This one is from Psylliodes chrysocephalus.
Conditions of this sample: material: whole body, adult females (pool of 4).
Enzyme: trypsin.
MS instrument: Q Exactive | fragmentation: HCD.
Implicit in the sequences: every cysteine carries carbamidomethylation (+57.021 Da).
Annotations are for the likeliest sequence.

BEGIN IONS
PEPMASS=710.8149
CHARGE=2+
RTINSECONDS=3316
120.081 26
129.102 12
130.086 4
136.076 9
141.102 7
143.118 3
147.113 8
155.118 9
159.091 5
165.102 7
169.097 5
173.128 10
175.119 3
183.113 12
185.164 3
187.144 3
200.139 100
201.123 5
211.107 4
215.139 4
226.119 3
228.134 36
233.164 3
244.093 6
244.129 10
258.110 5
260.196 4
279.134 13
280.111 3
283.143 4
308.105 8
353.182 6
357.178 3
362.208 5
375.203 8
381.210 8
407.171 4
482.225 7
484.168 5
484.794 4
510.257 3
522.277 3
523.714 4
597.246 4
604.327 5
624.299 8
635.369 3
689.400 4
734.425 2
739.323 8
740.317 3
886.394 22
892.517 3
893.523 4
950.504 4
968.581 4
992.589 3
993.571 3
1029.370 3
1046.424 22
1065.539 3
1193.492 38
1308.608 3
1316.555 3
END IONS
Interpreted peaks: {"y1": 147.11, "y3": 381.21, "y4": 510.26, "y5": 624.30, "y6": 739.32, "y7": 886.39, "y8": 1046.42, "y8(2+)": 523.71, "y9": 1193.49, "y9(2+)": 597.25, "b2": 228.13, "b3": 375.20, "y1-18": 129.10, "y1-17": 130.09, "b2-17": 211.11, "a2": 200.14, "internal NE": 244.09, "internal FC-28": 280.11, "internal FC": 308.11, "imm. F": 120.08}
ID: NIFCFDNESFK (prob. 0.99)
Monoisotopic mass: 1419.6129 Da | Backbone bonds with an ion: 8 of 10 | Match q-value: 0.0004 | Protein: DUF8206 domain-containing protein (PSYICH_LOCUS11019, A0A9P0CYN2) | Location: 235-245 | Species: Psylliodes chrysocephalus | Precursor neutral mass: 1419.615 Da
Looks chimeric with: INEDSEVLMMIK [z=2] - y2 260.20, b3 357.18, y4 522.28, y6 734.43, y8 950.50, y11 1308.61